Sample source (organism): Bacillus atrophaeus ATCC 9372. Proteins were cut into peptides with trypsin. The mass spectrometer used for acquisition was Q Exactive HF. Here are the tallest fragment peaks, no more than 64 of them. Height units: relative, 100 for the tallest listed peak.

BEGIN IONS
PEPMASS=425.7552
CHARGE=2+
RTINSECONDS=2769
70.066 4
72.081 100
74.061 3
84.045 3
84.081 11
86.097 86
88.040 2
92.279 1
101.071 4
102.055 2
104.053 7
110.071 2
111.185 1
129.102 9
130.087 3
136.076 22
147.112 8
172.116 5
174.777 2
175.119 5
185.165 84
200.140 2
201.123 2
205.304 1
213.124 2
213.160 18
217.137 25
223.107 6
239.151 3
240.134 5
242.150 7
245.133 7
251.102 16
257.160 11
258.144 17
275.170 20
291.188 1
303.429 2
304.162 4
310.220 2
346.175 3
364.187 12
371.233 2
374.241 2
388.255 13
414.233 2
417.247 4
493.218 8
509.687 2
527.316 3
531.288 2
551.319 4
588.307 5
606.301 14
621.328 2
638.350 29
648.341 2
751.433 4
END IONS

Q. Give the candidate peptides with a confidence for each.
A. VLSYIQK
Est. probability: 0.99

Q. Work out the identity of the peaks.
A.
72.081 → V immonium
86.097 → L/I immonium
185.165 → a_2
638.350 → y_5
136.076 → Y immonium
275.170 → y_2
213.160 → b_2
258.144 → y_2-NH3
251.102 → internal SY
388.255 → y_3
364.187 → internal LSY
84.081 → K-NH3 immonium
257.160 → y_2-H2O
129.102 → y_1-H2O
147.112 → y_1
242.150 → internal IQ
223.107 → internal SY-CO
551.319 → y_4
751.433 → y_6
101.071 → Q immonium
130.087 → y_1-NH3
84.045 → Q-NH3 immonium
346.175 → internal LSY-H2O
201.123 → internal LS
621.328 → y_5-NH3
Probable second peptide in the scan: KVEGIYGNIER [z=3] - y_1 175.119, y_2 304.162, b_4 414.233, y_3 417.247, b_5 527.316, y_4 531.288, y_5 588.307